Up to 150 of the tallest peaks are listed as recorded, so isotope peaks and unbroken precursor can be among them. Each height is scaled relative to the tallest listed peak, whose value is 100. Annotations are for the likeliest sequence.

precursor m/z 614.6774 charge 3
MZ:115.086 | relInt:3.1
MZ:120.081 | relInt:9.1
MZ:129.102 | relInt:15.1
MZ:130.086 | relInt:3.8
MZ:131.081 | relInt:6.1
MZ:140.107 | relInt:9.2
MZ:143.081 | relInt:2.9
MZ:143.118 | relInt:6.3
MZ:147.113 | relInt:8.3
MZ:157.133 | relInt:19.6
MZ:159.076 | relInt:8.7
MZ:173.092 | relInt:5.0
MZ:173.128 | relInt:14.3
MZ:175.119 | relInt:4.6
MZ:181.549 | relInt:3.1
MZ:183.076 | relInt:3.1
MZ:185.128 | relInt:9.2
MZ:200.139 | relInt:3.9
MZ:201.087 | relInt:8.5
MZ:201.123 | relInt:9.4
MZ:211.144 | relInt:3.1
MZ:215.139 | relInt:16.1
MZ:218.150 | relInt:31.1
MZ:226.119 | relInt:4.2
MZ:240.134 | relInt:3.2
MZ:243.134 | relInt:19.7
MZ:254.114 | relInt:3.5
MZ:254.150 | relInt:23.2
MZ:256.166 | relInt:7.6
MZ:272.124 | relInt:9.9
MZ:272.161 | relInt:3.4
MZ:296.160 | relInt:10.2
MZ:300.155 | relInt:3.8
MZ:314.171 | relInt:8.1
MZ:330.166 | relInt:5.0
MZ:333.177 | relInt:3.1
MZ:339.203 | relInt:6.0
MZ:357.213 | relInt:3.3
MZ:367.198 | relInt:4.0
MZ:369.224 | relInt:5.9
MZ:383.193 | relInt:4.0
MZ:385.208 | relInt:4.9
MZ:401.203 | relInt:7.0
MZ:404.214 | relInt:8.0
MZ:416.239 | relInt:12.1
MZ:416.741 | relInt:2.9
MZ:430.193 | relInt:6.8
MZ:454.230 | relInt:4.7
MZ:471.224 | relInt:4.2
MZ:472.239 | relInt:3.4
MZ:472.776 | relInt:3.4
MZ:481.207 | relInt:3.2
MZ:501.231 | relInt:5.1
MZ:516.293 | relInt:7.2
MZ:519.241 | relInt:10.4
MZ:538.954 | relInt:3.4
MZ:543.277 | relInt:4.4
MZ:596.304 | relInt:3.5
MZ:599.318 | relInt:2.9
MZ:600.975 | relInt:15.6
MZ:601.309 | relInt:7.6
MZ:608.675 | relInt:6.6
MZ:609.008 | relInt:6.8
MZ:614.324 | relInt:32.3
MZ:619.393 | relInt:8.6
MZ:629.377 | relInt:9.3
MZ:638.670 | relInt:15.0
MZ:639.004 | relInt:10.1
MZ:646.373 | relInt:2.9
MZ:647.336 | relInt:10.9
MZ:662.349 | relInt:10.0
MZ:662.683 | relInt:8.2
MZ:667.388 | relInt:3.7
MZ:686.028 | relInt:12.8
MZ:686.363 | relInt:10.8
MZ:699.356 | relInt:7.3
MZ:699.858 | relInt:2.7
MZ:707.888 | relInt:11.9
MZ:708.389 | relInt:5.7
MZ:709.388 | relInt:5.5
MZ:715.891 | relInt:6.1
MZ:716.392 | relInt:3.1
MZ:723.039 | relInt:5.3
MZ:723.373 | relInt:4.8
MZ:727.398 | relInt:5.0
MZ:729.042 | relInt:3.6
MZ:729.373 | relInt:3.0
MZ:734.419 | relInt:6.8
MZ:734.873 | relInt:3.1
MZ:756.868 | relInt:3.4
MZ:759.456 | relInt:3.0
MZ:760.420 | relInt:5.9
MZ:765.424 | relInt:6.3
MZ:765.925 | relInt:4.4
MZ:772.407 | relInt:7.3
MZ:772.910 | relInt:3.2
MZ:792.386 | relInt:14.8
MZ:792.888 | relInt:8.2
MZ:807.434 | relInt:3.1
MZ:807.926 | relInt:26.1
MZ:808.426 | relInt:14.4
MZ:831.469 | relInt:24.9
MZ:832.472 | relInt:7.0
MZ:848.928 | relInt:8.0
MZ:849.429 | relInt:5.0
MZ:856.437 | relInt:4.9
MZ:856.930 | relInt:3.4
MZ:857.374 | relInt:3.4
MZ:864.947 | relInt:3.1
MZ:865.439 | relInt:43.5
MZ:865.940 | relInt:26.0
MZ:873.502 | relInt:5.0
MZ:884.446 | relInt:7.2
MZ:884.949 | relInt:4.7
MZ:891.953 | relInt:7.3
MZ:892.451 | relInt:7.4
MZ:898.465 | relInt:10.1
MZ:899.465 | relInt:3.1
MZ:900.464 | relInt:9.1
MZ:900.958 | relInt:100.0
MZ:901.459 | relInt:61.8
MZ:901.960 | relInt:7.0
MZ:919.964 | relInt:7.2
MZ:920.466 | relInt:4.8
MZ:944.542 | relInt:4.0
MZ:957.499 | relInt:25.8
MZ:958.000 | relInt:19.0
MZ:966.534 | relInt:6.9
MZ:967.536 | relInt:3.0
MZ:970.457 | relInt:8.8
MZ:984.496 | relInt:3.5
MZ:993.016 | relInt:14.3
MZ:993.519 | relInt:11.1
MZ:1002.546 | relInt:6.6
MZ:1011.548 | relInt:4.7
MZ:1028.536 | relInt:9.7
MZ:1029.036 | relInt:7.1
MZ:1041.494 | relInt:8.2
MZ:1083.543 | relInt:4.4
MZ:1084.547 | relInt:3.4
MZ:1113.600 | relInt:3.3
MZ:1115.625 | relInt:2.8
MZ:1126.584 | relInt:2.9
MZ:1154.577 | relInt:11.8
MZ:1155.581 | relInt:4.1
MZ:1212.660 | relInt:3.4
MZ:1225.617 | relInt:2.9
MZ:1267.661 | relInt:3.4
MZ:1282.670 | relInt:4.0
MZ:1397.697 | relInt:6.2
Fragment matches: imm(F) (120.081) | a2 (143.118) | y1 (175.119) | b5-H2O++ (254.150) | a3 (272.161) | b3 (300.155) | y6++ (416.239) | y6++ isotope (416.741) | y7++ (472.776) | p-H2O+++ (608.675) | p-H2O+++ isotope (609.008) | y4 (619.393) | y11++ (707.888) | y11++ isotope (708.389) | y5 (734.419) | y6 (831.469) | y6 isotope (832.472) | b8 (898.465) | b8 isotope (899.465) | b9 (1011.548)
Suggested sequence: GIEKPPFELPDFIK(prop)R [likely, 70%]

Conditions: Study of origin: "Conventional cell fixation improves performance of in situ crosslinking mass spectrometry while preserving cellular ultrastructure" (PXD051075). Species listed for the study: Escherichia coli and Homo sapiens. Experimental condition: strain: A549; material: cells; treatment: 4% formaldehyde fixation; dose: 1 mM labeling reagent; time: 30 min labeling; medium: Ham's F-12K with 10% FBS. enzyme=trypsin. Tandem mass spectra were obtained on Orbitrap Eclipse by means of HCD fragmentation.